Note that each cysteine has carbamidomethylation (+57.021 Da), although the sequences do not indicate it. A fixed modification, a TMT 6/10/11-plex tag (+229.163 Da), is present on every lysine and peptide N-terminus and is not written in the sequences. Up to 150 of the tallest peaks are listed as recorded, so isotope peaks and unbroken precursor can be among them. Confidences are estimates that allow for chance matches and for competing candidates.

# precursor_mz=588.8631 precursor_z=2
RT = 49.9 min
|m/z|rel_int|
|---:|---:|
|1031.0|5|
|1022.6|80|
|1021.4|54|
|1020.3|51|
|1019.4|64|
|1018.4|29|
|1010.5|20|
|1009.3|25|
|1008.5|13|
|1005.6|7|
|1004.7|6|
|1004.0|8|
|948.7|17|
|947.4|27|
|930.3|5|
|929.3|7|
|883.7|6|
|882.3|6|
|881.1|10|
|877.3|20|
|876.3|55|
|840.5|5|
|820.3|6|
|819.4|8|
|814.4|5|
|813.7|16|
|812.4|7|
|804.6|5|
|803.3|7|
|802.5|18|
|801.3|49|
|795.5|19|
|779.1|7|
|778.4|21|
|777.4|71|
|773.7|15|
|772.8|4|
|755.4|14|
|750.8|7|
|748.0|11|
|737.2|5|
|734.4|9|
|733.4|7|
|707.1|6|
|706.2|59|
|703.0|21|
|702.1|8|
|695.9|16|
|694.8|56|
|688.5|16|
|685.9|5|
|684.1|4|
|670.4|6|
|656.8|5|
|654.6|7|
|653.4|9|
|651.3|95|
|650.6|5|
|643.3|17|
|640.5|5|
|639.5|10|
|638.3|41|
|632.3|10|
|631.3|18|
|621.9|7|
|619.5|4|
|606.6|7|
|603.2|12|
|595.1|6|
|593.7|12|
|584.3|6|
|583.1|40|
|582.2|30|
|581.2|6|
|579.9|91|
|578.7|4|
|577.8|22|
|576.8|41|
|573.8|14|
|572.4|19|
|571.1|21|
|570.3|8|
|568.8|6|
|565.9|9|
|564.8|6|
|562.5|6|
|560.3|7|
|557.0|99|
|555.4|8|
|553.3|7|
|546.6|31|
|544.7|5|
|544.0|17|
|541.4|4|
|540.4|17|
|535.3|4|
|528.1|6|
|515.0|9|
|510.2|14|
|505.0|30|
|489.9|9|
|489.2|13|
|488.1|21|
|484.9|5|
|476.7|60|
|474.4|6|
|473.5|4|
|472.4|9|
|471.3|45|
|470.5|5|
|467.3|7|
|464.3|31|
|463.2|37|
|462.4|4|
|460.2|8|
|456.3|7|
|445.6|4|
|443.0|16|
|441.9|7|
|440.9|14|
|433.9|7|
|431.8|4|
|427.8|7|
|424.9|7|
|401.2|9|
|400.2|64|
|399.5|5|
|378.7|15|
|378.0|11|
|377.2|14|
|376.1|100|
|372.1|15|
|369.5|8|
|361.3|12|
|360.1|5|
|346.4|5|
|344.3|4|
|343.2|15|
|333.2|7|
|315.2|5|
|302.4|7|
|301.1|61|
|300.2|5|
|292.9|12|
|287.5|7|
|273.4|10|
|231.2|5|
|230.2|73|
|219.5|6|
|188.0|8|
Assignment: AVACGIK (99%)
Formula: C46[13C]8H95N11[15N]2O13S | Theoretical neutral mass: 1175.7102 Da | Matched intensity: 26% | Bonds covered: 5 of 6 | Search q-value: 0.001 | Neutral mass: 1175.712 Da
Fragment ions:
301.1	b1
372.1	a2
376.1	y1
377.2	y1+i
400.2	b2
401.2	b2+i
471.3	b3
472.4	b3+i
579.9	precursor-H2O²⁺
631.3	b4
706.2	y4
707.1	y4+i
777.4	y5
778.4	y5+i
801.3	b6
876.3	y6
877.3	y6+i

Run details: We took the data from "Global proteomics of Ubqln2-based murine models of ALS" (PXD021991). Species in the dataset: Homo sapiens and Mus musculus. Sample conditions: material: hippocampus; tmt channels: Ubqln2 knockout and wild type littermates mixed; method: TMT10-plex SPS-MS3, Orbitrap Fusion; fraction: 12. The digest was prepared with trypsin. Fragmentation was carried out by CID. MS2 resolution: low (0.5 m/z tolerance).